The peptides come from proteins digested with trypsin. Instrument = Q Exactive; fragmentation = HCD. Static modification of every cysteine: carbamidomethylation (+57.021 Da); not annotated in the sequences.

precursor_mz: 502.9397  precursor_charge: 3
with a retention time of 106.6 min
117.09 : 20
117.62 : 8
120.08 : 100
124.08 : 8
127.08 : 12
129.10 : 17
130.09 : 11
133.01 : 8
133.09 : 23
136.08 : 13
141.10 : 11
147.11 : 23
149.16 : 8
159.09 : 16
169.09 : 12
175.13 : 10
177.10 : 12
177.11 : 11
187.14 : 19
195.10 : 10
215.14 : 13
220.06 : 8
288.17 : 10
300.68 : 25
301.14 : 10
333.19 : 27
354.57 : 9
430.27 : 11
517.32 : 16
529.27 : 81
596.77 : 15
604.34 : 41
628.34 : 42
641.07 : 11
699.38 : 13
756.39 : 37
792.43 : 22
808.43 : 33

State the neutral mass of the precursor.
Computed: 1505.797 Da. Method: (m/z − 1.00728) × 3.

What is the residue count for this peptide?
Number of residues: 14.

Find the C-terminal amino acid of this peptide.
Lysine (K).

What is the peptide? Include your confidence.
- SGRIDVAGFSALWK (99%)

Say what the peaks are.
147.11,y1
333.19,y2
517.32,y4
604.34,y5
808.43,y7
529.27,b5
628.34,b6
699.38,b7
756.39,b8
129.10,y1-H2O
130.09,y1-NH3
120.08,imm. F
159.09,imm. W

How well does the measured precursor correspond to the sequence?
Using the theoretical m/z of 502.9403, one obtains an error of -1.2 ppm.

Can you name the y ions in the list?
y1, y2, y4, y5 and y7.